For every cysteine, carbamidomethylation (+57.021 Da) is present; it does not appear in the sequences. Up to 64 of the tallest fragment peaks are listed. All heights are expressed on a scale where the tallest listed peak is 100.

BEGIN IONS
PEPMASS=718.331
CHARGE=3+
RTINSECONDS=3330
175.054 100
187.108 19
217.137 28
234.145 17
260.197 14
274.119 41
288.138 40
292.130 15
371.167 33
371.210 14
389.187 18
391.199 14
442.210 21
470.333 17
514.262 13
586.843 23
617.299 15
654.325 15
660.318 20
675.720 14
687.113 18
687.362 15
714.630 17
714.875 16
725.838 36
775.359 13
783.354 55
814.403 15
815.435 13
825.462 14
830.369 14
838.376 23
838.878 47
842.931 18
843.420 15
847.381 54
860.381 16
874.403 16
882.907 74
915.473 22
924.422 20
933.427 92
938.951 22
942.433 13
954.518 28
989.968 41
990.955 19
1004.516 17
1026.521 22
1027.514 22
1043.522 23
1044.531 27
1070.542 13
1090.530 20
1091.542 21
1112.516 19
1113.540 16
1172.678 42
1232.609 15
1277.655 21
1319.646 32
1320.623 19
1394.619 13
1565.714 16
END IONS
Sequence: (+43.01)-MLTAQDMSYDEARNLHSK, 0.99
PTMs: carbamylation on the N-terminus
Chemical formula: C88H141N27O32S2
Calculated monoisotopic mass: 2151.9677 Da
Source protein: Spectrin beta chain, non-erythrocytic 1 (SPTBN1, Q01082)
Position in protein: 1295-1312
Organism: Homo sapiens
Observed mass: 2151.971 Da
Residues the ladder does not order: Y9-D10, A12-L15, S17-K18
Interpreted peaks:
| m/z | ion |
|---|---|
| 175.054 | b_1 |
| 234.145 | y_2 |
| 288.138 | b_2 |
| 371.210 | y_3 |
| 389.187 | b_3 |
| 442.210 | b_4-H2O |
| 660.318 | y_11^2 |
| 725.838 | y_12^2 |
| 783.354 | y_13^2 |
| 825.462 | y_7 |
| 838.376 | y_14-H2O^2 |
| 838.878 | y_14-NH3^2 |
| 847.381 | y_14^2 |
| 874.403 | y_15-NH3^2 |
| 882.907 | y_15^2 |
| 924.422 | y_16-H2O^2 |
| 933.427 | y_16^2 |
| 954.518 | y_8 |
| 989.968 | y_17^2 |
| 1232.609 | y_10 |
| 1319.646 | y_11 |
| 1565.714 | y_13 |

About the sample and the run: Organism of origin: Homo sapiens. Conditions of this sample: strain: U2OS; treatment: hydroxyurea; time: 24 h; extract: His10-SUMO-2 conjugate purification (denaturing). The digestion used trypsin. The method of fragmentation was HCD.